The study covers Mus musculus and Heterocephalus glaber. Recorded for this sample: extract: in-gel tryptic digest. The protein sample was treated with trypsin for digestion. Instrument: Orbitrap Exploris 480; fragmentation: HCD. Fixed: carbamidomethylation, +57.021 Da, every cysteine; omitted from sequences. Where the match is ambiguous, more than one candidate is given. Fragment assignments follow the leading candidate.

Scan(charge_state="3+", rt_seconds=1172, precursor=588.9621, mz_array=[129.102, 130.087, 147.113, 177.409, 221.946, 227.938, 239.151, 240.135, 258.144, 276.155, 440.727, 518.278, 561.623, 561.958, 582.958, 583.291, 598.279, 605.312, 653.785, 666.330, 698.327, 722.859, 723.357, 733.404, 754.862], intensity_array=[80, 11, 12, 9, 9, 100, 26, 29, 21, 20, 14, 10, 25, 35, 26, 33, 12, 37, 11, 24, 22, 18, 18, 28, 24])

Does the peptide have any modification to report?
Yes (oxidation on M9).

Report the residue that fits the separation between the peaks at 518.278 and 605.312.
The observed gap, 87.034, agrees with the residue mass of serine (S), 87.032.

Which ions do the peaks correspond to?
y1 +K	147.113
y2 +E	276.155
y4 +LE	518.278
y5 +S	605.312
y6 +K	733.404
y7(2+) +M(ox)	440.727
y10(2+) +DAE	598.279
y12(2+) +AE	698.327
y13(2+) +L	754.862
y1-H2O	129.102
y1-NH3	130.087
y2-H2O	258.144
y11-H2O(2+)	653.785
y13-CH4SO(2+)	722.859
b2-H2O	239.151
b2-NH3	240.135
p-H2O(3+)	582.958
p-NH3(3+)	583.291
y13-CH4SO(2+) isotope	723.357

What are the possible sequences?
QKLAEDAEM(ox)KSLEEK
ID confidence: confident, 99%